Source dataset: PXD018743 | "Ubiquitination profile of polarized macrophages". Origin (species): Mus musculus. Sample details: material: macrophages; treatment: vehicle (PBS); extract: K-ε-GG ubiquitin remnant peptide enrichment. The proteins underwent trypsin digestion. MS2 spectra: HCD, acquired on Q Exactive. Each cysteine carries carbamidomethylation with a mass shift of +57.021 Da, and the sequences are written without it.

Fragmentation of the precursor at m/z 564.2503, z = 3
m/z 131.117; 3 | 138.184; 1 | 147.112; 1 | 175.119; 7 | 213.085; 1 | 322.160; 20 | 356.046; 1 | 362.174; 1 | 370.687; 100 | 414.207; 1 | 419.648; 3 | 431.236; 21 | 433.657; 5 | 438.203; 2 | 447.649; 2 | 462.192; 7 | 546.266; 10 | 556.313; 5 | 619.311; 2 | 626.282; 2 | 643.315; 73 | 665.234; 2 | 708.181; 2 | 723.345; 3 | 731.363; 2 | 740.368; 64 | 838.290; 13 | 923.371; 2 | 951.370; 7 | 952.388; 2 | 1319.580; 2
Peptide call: MNGYCLPDPFFSSR
Confidence: toss-up, 60%
Measured neutral mass: 1689.729 Da
Assigned peaks: 175.119 -> y1, 643.315 -> y5, 322.160 -> y5++, 740.368 -> y6, 370.687 -> y6++, 951.370 -> b8, 626.282 -> y5-NH3, 723.345 -> y6-NH3, 362.174 -> y6-NH3++, 923.371 -> a8, 213.085 -> PD internal